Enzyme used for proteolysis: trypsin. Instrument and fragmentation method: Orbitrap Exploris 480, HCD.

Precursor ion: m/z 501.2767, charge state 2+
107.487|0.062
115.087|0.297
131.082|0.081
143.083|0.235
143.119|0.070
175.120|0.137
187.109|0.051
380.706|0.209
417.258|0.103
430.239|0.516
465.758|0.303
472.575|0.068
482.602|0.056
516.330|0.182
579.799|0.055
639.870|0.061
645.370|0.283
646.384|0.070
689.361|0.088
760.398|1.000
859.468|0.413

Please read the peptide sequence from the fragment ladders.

With a charge of 2+, the precursor at m/z 501.2767 amounts to 1000.539 Da as a neutral molecule.

y ions, from the C-terminus, starting at water plus a proton (19.018):
y1 175.120: +156.102 = R
y3 417.258: +242.138 = maybe E + L/I, or K + N; order not shown
y4 516.330: +99.072 = V
y5 645.370: +129.040 = E
y6 760.398: +115.028 = D
y7 859.468: +99.070 = V
Mass difference, last y ion to MH+: 142.08 = maybe A + A

Result: [142.08 Da]VDEV[242.138 Da]R, incomplete where a mass is shown.

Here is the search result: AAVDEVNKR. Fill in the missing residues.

- AA: calculated 142.074, observed 142.08
- NK: calculated 242.138, observed 242.138
Peptide mass: 1000.530 Da (calculated).

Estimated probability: 0.99
Fragment assignments: 175.120 is y1, 417.258 is y3, 516.330 is y4, 645.370 is y5, 760.398 is y6, 380.706 is y6^2, 859.468 is y7, 430.239 is y7^2, 465.758 is y8^2, 143.083 is b2, 115.087 is a2